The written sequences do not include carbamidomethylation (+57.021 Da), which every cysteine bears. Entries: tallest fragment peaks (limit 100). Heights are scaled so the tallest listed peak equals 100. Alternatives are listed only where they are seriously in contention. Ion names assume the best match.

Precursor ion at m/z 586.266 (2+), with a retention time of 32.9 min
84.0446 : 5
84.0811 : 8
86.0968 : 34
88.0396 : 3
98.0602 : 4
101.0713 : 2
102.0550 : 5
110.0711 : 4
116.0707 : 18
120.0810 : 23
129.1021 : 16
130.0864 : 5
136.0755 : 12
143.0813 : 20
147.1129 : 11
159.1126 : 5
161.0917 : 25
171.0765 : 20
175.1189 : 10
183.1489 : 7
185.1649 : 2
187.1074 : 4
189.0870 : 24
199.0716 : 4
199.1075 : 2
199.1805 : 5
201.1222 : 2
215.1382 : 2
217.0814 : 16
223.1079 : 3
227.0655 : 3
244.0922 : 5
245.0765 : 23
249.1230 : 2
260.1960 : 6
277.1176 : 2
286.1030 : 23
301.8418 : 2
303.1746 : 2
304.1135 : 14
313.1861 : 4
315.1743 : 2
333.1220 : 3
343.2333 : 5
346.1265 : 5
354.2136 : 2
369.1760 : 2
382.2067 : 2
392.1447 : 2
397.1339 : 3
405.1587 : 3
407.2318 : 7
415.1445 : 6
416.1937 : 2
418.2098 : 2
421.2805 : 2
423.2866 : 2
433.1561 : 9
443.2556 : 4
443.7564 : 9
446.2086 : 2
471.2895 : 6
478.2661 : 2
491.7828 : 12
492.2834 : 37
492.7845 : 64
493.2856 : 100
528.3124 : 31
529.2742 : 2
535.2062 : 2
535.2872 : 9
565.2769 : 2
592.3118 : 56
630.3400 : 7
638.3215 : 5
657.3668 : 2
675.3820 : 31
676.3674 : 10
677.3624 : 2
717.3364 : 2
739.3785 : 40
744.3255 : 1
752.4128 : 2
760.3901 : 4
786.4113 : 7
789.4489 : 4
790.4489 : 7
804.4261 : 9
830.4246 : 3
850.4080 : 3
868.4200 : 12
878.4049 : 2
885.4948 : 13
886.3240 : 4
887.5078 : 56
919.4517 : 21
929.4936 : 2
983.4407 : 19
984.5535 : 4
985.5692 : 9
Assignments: 84.0446 -> imm(E-H2O) | 84.0811 -> imm(K-NH3) | 86.0968 -> imm(L/I) | 88.0396 -> imm(D) | 102.0550 -> imm(E) | 120.0810 -> imm(F) | 129.1021 -> y(1)-H2O | 130.0864 -> y(1)-NH3 | 147.1129 -> y(1) | 161.0917 -> a(2) | 171.0765 -> b(2)-H2O | 189.0870 -> b(2) | 260.1960 -> y(2) | 286.1030 -> b(3)-H2O | 304.1135 -> b(3) | 333.1220 -> int. GGAM[Oxidation] | 343.2333 -> y(3)-CH4SO | 346.1265 -> int. TDE | 392.1447 -> int. DEF | 405.1587 -> a(4) | 407.2318 -> y(3) | 415.1445 -> b(4)-H2O | 433.1561 -> b(4) | 471.2895 -> y(5)-CH4SO | 478.2661 -> y(4) | 528.3124 -> y(6)-CH4SO | 535.2872 -> y(5) | 592.3118 -> y(6) | 675.3820 -> y(7)-CH4SO | 739.3785 -> y(7) | 804.4261 -> y(8)-CH4SO | 850.4080 -> y(8)-H2O | 868.4200 -> y(8) | 919.4517 -> y(9)-CH4SO | 983.4407 -> y(9)
Best match: STDEFGGAM[Oxidation]LK
Chance of being right: 90%
Alternative assignments: -
Modified residues: oxidation on M9 | Formula: C49H78N12O19S | Bonds covered: 9 of 10 | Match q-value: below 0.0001 | From protein: 26S proteasome regulatory subunit 6A (SMACR_07333, A0A8S8ZH55) | Position in protein: 408-418 | Order taken from the database: S1-T2

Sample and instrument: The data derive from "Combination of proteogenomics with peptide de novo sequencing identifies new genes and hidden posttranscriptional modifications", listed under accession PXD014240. The sample material stems from Sordaria macrospora. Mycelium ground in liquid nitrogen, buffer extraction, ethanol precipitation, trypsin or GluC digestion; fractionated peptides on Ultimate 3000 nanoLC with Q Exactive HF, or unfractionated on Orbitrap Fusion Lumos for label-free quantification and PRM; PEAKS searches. Sample details: strain: R19027 (wild type); genotype: wild type; genome: PRJNA391581; material: mycelium; time: 7 days; medium: BMM liquid medium; method: trypsin digestion, pH 8. Proteins were digested with trypsin.